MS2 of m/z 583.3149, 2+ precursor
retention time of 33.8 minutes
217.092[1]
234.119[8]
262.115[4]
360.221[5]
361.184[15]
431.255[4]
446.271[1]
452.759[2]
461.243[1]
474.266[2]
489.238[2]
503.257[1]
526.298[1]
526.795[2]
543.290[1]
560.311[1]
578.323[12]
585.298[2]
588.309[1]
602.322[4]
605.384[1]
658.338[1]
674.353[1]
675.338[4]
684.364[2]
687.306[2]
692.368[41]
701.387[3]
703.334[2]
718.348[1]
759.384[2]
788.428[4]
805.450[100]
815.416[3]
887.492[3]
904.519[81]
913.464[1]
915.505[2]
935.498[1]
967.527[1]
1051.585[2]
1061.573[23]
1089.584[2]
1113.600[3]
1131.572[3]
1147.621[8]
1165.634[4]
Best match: NFVLNFAGVGK - 0.99
Mods: none; Molecular formula: C55H84N14O14; Error: -11.9 ppm; Bonds covered: 7 of 10; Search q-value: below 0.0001; Precursor neutral mass: 1164.615 Da
Annotated peaks: y4 (360.221) | y5 (431.255) | y6 (578.323) | y7 (692.368) | y8 (805.450) | y9 (904.519) | y9++ (452.759) | y10 (1051.585) | y10++ (526.298) | b2 (262.115) | b3 (361.184) | b4 (474.266) | b5 (588.309) | y7-NH3 (675.338) | y8-NH3 (788.428) | y9-NH3 (887.492) | b6-NH3 (718.348) | a2 (234.119) | a4 (446.271) | a5 (560.311) | precursor (1165.634)

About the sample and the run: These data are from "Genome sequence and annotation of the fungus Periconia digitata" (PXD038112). Organism: Periconia digitata. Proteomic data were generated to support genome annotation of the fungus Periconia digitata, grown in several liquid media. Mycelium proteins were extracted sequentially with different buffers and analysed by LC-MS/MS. Sample details: strain: Y3 (CNCM I-4278); material: mycelium. Enzymatic digestion was performed using trypsin. Recorded on timsTOF Pro.